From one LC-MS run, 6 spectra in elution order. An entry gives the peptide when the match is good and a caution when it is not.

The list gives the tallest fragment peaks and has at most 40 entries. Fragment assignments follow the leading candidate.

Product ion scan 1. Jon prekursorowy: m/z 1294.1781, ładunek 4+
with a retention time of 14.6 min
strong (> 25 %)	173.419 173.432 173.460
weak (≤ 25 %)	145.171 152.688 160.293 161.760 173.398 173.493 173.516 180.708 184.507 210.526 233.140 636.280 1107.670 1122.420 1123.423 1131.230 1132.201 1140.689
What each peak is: no ion series assigned
Hits: no confident match
Precursor neutral mass: 5172.683 Da

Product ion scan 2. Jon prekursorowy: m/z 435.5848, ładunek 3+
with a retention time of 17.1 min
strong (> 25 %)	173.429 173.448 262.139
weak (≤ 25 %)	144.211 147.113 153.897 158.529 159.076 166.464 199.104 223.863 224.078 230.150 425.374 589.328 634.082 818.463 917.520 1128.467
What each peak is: 147.11 (y1), 262.14 (y2), 818.46 (y7), 917.52 (y8), 159.08 (b2)
Hits:
#1 SATKVTKDVIDK (confidence 98%)
Precursor neutral mass: 1303.733 Da

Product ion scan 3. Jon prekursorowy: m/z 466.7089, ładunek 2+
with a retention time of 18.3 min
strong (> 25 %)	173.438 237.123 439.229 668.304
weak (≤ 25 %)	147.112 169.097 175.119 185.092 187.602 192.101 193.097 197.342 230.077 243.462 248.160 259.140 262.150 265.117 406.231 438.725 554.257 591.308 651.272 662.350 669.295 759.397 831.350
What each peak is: 175.12 (y1), 439.23 (y3), 554.26 (y4), 668.30 (y5), 831.35 (y6), 265.12 (b2), 259.14 (y2-NH3), 651.27 (y5-NH3), 237.12 (a2), 230.08 (int(ND))
Hits:
#1 TYNDYTR (confidence 90%)
Precursor neutral mass: 931.403 Da

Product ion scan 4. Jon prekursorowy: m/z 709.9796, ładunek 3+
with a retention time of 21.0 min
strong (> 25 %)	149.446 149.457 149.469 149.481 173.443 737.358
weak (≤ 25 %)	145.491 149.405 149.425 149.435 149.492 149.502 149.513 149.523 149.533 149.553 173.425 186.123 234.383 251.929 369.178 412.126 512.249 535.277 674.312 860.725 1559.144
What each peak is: 512.25 (y4), 737.36 (y6), 369.18 (y6++), 535.28 (y9++), 674.31 (y11++)
Hits:
#1 M(+15.99)NDM(+15.99)KEYDFGKPQSYSR (confidence 35%)
#2 something unlisted (confidence 65%)
Precursor neutral mass: 2126.917 Da

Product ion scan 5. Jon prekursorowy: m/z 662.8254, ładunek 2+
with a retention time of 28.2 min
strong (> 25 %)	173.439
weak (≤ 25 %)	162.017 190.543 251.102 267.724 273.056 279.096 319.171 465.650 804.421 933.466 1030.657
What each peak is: 319.17 (y3), 804.42 (y8), 933.47 (y9), 279.10 (b2), 251.10 (a2)
Hits:
#1 DYIETAEAIGSR (confidence 90%)
Precursor neutral mass: 1323.636 Da

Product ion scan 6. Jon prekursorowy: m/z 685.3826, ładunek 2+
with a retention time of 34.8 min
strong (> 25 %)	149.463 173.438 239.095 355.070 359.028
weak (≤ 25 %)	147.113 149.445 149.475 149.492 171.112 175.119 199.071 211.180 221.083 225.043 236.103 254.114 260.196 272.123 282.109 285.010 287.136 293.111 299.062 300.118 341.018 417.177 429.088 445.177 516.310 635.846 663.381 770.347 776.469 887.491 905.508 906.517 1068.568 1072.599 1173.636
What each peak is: 147.11 (y1), 260.20 (y2), 1072.60 (y9), 1173.64 (y10), 635.85 (y11++), 770.35 (b7)
Hits:
#1 VPTEDDIINILK (confidence 90%)
Precursor neutral mass: 1368.751 Da

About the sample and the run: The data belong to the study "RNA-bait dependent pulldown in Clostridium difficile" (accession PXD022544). Species: Clostridioides difficile 630. RNA-binding proteins of Clostridium difficile strain 630 were captured from cell lysate with biotinylated bait RNAs on streptavidin beads and identified by mass spectrometry. Recorded for this sample: strain: 630; material: cell lysate; extract: RNA-bait pull-down eluate (streptavidin beads). For digestion, trypsin was used. The instrument in this experiment was Orbitrap Fusion; ions were fragmented by HCD.